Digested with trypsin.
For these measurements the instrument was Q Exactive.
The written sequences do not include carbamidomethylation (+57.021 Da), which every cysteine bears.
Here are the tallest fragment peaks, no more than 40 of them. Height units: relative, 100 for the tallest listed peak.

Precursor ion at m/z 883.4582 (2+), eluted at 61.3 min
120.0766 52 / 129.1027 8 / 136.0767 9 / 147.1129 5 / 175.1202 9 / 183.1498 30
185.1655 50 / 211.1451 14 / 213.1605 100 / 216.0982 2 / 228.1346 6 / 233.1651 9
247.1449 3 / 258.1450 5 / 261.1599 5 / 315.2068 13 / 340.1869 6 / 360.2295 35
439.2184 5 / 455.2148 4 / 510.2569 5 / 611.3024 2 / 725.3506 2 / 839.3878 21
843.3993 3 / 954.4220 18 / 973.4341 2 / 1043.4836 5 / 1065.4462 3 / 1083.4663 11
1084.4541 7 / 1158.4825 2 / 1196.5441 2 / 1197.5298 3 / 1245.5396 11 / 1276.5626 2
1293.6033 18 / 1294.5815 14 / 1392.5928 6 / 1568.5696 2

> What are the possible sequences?
IVFLPIEDNNTAYEK
Probability: 99%
Other possibilities: none

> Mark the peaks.
129.1027 = y1-18, 136.0767 = imm(Y), 147.1129 = y1, 183.1498 = int LP-28, 185.1655 = a2, 211.1451 = int LP, 213.1605 = b2, 216.0982 = int NT, 233.1651 = int FL-28, 247.1449 = int VF, 258.1450 = y2-18, 261.1599 = int FL, 340.1869 = int PIE, 360.2295 = b3, 439.2184 = y3, 455.2148 = int PIED, 510.2569 = y4, 611.3024 = y5, 725.3506 = y6, 839.3878 = y7, 954.4220 = y8, 1065.4462 = y9-18, 1083.4663 = y9, 1196.5441 = y10, 1276.5626 = y11-17, 1293.6033 = y11
Probably co-isolated: AGVFFSDAEYAEAYAR, 2+, precursor 883.91. Ions: 175.1202 = y1, 228.1346 = b3, 843.3993 = y7, 1043.4836 = y9, 1245.5396 = y11